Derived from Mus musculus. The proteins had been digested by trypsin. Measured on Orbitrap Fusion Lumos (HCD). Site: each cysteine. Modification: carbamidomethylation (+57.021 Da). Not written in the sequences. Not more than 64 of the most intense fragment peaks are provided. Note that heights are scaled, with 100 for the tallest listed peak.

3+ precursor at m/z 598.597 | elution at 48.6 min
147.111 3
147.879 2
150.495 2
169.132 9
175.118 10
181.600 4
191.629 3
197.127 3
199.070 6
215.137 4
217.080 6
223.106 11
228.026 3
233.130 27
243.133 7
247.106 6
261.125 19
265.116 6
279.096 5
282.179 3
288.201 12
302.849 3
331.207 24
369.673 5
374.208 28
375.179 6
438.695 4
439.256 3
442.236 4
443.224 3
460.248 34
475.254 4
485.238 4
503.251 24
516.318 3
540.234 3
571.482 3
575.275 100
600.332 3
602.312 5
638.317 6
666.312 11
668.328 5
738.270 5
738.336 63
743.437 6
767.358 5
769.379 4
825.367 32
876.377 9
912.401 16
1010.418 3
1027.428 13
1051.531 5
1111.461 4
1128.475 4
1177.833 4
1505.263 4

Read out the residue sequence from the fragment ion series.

The precursor at m/z 598.597, charge 3+, has a neutral mass of 1792.769 Da.

y series, reading in from the C-terminus, initial value water plus a proton (19.018):
y1 175.118: +156.100 = R
y? 331.207: +156.089 = a gap consistent with R, or G + V
y? 460.248: +129.041 = E
y? 575.275: +115.027 = D
y? 738.336: +163.061 = Y
y? 825.367: +87.031 = S
y? 912.401: +87.034 = S
y? 1027.428: +115.027 = D
y? 1128.475: +101.047 = T
Step from the final y ion to the whole peptide (MH+): 665.30 = a stretch of undetermined residues

Series: b; read from: N-terminus; start: a proton (1.007):
b2 261.125: +260.118 = a gap consistent with L/I + M(+15.99), or P + Y
b3 374.208: +113.083 = L/I
b4 503.251: +129.043 = E
b5 666.312: +163.061 = Y
b6 767.358: +101.046 = T

What the steps support is [gap 260.118]LEYTDSSYDE[gap 156.089]R; they leave the rest open. L is written for L/I.

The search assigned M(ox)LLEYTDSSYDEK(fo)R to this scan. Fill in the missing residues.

260.118 Da is M(ox)L, whose residues add up to 260.119.
156.089 Da is K(fo), whose residues add up to 156.090.
Total: 1792.783 Da calculated, 1792.769 Da from the precursor.

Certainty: 0.90
Marked peaks: 175.118 y1; 331.207 y2; 460.248 y3; 575.275 y4; 738.336 y5; 369.673 y5(2+); 825.367 y6; 912.401 y7; 1027.428 y8; 1128.475 y9; 261.125 b2; 374.208 b3; 503.251 b4; 666.312 b5; 767.358 b6; 442.236 y3-H2O; 443.224 y3-NH3; 197.127 b2-CH4SO; 485.238 b4-H2O; 602.312 b5-CH4SO; 233.130 a2; 475.254 a4; 638.317 a5; 199.070 TD-H2O internal; 215.137 LE-CO internal; 217.080 TD internal; 243.133 LE internal; 247.106 YT-H2O internal; 265.116 YT internal; 279.096 YD internal